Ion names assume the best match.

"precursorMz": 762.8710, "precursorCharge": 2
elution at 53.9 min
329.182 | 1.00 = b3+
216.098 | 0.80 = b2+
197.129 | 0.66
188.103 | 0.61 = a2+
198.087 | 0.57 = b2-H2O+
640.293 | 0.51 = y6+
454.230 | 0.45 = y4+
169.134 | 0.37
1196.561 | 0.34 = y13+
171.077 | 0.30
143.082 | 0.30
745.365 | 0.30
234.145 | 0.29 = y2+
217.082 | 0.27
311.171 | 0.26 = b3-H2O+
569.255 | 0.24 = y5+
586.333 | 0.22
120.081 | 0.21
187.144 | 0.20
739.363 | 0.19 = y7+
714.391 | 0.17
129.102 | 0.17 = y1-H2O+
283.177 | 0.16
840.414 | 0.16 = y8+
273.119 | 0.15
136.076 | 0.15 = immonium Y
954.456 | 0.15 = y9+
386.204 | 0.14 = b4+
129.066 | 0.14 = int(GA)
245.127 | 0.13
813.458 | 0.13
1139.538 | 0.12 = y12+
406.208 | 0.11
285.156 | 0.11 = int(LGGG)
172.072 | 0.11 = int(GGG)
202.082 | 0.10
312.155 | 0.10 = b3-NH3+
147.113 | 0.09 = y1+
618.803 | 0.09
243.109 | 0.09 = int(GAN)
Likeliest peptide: NTLGGGANTVADGYSK - 99%
Elemental formula: C63H101N19O25
Calculated mass: 1523.7216 Da
Precursor error: +3.8 ppm
Explained intensity: 64%
Cleavages seen: 11 of 15
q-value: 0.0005
Neutral mass: 1523.727 Da
Residues whose order the peaks leave open: N1-T2, G5-A7, G13-Y14

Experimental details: Sample organism: Arabidopsis thaliana. The proteins underwent trypsin digestion. Mass spectrometer Q Exactive Plus, fragmentation HCD.